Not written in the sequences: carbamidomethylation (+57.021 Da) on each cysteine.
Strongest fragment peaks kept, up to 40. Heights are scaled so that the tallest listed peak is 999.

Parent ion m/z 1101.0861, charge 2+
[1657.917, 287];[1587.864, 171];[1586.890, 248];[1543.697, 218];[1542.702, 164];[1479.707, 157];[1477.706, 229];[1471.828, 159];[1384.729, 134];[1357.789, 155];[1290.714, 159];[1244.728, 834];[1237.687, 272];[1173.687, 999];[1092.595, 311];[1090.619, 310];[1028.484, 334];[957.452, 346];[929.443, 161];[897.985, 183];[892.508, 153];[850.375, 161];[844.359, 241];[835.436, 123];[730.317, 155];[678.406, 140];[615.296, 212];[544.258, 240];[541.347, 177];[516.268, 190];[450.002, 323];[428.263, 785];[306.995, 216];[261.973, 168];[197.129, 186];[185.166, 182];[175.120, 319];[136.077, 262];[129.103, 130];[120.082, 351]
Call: VSGYHADNIAPAIMGGFVLIR, very likely, 90%
Modified residues: none
Chemical formula: C100H157N27O27S
Theoretical neutral mass: 2200.1463 Da
Mass error: +5.2 ppm
Share of listed intensity explained: 53%
Bond coverage: 9 of 20
Ions assigned:
[1657.917, 287] y16;[1587.864, 171] ?;[1586.890, 248] y15;[1543.697, 218] ?;[1542.702, 164] ?;[1479.707, 157] b15-H2O;[1477.706, 229] ?;[1471.828, 159] y14;[1384.729, 134] ?;[1357.789, 155] y13;[1290.714, 159] ?;[1244.728, 834] y12;[1237.687, 272] ?;[1173.687, 999] y11;[1092.595, 311] ?;[1090.619, 310] ?;[1028.484, 334] b10;[957.452, 346] b9;[929.443, 161] ?;[897.985, 183] y17²⁺;[892.508, 153] y8;[850.375, 161] ?;[844.359, 241] b8;[835.436, 123] ?;[730.317, 155] b7;[678.406, 140] ?;[615.296, 212] b6;[544.258, 240] b5;[541.347, 177] ?;[516.268, 190] ?;[450.002, 323] ?;[428.263, 785] ?;[306.995, 216] ?;[261.973, 168] ?;[197.129, 186] ?;[185.166, 182] ?;[175.120, 319] y1;[136.077, 262] Y immonium;[129.103, 130] ?;[120.082, 351] F immonium

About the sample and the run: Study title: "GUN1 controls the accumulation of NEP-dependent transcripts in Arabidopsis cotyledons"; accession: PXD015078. The sample originates from Arabidopsis thaliana. The sample: strain: Col-0; genotype: wild type; material: seedlings (cotyledons); treatment: lincomycin; time: 6 days after sowing; extract: soluble protein fraction. Peptides were generated by digestion with trypsin. Analysis was carried out on Q Exactive.